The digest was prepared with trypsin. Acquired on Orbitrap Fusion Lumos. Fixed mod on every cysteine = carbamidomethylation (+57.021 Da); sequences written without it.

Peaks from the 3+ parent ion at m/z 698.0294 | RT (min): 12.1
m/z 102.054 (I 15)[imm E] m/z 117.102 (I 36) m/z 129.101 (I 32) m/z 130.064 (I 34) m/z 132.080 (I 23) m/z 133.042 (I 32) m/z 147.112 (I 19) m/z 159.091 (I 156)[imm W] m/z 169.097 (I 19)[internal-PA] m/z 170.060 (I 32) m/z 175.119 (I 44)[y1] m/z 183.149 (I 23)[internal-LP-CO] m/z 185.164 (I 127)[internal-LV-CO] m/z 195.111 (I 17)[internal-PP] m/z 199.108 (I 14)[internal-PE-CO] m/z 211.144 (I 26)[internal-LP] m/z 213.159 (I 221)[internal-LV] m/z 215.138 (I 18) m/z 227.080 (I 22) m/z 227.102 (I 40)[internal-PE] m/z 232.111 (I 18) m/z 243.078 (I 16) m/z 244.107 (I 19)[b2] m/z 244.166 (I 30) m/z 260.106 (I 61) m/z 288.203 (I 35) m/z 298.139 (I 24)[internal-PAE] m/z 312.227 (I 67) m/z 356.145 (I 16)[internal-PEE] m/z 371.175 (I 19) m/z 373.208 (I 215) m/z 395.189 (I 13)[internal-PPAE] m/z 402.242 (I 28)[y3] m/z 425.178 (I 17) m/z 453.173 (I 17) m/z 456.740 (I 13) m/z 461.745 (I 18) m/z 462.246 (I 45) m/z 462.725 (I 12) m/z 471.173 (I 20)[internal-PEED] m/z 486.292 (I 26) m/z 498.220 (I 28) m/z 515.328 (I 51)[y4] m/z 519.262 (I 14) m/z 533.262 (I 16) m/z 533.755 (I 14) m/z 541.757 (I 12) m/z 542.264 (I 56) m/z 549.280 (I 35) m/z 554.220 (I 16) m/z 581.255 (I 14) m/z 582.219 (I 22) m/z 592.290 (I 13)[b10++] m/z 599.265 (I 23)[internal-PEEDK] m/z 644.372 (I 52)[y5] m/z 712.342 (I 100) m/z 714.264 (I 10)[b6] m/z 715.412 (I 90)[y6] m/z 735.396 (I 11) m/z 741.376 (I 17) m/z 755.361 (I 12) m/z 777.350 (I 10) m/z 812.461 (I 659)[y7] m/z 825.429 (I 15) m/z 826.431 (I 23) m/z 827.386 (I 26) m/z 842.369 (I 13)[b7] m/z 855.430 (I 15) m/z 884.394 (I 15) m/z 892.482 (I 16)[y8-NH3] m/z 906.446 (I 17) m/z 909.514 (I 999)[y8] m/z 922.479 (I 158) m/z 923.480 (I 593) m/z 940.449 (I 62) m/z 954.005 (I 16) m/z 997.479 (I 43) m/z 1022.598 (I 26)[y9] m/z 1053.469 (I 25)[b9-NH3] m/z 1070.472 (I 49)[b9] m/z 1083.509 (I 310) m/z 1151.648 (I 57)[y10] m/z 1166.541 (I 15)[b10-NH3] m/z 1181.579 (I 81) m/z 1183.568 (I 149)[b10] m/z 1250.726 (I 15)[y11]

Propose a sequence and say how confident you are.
{"WGPEEDKVELPPAELVQR": "firm, 99%"}